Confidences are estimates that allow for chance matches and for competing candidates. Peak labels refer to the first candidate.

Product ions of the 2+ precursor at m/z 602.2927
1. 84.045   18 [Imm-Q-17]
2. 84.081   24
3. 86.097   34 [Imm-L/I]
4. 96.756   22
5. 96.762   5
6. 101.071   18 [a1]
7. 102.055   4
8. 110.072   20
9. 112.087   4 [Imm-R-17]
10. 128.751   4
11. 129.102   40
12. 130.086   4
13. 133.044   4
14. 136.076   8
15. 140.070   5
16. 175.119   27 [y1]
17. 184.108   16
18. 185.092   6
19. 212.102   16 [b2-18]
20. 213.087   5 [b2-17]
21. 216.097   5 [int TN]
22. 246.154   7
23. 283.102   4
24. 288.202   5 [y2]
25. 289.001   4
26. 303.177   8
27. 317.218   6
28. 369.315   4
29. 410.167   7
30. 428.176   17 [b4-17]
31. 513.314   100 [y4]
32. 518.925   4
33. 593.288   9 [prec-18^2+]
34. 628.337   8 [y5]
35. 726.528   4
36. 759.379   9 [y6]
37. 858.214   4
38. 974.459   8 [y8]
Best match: QTNTMDPQLR 99%
Modifications: none
Chemical formula: C48H82N16O18S
Mass error: -0.4 ppm
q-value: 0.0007

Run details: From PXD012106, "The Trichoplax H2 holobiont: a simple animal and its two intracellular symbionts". Organism(s): Trichoplax sp. H2. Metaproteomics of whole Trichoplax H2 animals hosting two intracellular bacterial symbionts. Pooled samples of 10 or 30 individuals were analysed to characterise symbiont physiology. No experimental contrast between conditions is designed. Sample details: material: whole animals. The digestion used trypsin. MS/MS on Q Exactive, fragmentation by HCD.